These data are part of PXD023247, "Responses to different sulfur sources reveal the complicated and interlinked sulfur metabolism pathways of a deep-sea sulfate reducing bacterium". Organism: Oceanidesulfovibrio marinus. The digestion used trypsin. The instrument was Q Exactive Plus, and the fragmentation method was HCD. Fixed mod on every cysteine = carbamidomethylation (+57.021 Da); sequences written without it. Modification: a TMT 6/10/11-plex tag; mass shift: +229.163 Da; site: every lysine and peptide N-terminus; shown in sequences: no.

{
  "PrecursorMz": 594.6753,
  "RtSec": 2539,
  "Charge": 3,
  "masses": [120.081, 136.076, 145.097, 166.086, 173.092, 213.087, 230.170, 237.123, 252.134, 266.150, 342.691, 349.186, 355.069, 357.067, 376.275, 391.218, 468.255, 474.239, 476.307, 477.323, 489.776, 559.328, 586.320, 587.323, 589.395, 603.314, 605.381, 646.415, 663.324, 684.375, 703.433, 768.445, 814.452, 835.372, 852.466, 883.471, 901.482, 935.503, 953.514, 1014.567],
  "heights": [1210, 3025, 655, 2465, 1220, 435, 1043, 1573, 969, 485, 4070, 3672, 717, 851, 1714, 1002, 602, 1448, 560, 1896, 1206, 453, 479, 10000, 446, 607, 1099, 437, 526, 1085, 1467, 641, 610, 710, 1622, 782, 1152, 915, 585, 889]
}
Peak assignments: 136.08 [imm. Y], 230.17 [intact tag], 376.28 [y1+], 477.32 [y2+], 605.38 [y3+], 768.45 [y4+], 814.45 [b5+], 883.47 [b6-H2O+], 901.48 [b6+], 1014.57 [b7+]
Peptide call: LNLEDSLYQTK (confidence 99%)
PTMs: only the fixed ones; Formula: C74[13C]8H134N16[15N]2O25; Calculated monoisotopic mass: 1780.9977 Da; Precursor error: +3.6 ppm; Matched intensity: 23%; Cleavages seen: 6 of 10; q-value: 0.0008
Likely interfering peptide: FVIGGPM(ox)GDCGLTGR, 3+, precursor 594.64. Ions: 476.31 [b2+], 589.40 [b3+], 646.42 [b4+], 663.32 [y6+], 703.43 [b5+], 835.37 [y8+]